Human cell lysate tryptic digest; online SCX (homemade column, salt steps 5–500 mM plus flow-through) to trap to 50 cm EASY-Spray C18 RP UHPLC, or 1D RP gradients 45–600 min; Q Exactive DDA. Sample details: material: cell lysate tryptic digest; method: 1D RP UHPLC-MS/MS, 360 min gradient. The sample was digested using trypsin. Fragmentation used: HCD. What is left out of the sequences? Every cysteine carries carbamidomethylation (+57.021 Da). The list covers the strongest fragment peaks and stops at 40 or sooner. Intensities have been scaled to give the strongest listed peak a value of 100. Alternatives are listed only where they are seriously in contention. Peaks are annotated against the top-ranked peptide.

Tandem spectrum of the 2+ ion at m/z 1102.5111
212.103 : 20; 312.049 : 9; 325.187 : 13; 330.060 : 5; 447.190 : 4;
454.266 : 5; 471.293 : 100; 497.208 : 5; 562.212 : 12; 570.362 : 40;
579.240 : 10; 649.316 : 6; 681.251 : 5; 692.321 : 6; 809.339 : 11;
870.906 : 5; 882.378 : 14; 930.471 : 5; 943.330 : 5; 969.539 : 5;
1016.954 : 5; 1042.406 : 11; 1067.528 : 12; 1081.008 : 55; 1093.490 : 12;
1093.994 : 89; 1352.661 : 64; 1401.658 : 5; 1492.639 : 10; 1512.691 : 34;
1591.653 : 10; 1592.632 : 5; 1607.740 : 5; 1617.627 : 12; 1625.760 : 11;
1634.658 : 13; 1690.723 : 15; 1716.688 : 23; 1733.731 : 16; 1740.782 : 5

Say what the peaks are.
471.293 [y4] | 570.362 [y5] | 930.471 [y8] | 1067.528 [y9] | 1352.661 [y12] | 1512.691 [y13] | 1625.760 [y14] | 870.906 [y15 2+] | 1016.954 [y17 2+] | 579.240 [b4] | 692.321 [b5] | 1634.658 [b13] | 1733.731 [b14] | 454.266 [y4-NH3] | 447.190 [b3-NH3] | 562.212 [b4-NH3] | 1617.627 [b13-NH3] | 1716.688 [b14-NH3] | 1093.490 [prec-H2O 2+] | 1093.994 [prec-NH3 2+] | 212.103 [int. PN] | 325.187 [int. PNI]

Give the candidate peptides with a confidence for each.
[Carbamyl]-KYEDICPSTHNMDVPNIK, 99%

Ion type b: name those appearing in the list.
b4, b5, b13 and b14.

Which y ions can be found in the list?
y4, y5, y8, y9, y12, y13, y14, y15 and y17.